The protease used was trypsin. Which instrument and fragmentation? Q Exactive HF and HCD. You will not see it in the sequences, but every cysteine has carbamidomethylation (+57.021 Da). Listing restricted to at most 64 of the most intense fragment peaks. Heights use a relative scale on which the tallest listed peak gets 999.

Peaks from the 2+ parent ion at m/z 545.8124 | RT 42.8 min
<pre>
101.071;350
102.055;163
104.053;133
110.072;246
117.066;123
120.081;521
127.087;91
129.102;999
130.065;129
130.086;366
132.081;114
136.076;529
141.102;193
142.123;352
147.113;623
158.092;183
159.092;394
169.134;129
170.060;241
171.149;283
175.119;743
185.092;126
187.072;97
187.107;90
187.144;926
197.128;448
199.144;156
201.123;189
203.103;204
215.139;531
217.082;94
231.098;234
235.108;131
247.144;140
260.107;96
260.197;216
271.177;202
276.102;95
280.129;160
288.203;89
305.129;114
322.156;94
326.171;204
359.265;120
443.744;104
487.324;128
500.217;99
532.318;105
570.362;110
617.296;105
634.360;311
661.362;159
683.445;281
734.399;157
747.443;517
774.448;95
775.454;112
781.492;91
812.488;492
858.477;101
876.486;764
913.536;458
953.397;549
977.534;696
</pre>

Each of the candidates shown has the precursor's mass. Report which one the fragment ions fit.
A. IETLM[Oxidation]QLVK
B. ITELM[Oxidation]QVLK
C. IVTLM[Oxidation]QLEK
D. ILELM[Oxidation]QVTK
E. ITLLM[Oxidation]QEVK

Answer B: ITELM[Oxidation]QVLK.

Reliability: very high
Fragment assignments:
| m/z | ion |
|---|---|
| 101.071 | imm(Q) |
| 102.055 | imm(E) |
| 104.053 | imm(M) |
| 129.102 | y1-18 |
| 130.086 | y1-17 |
| 147.113 | y1 |
| 187.144 | a2 |
| 197.128 | b2-18 |
| 215.139 | b2 |
| 260.197 | y2 |
| 326.171 | b3-18 |
| 359.265 | y3 |
| 487.324 | y4 |
| 570.362 | y5-64 |
| 634.360 | y5 |
| 683.445 | y6-64 |
| 747.443 | y6 |
| 812.488 | y7-64 |
| 858.477 | y7-18 |
| 876.486 | y7 |
| 913.536 | y8-64 |
| 977.534 | y8 |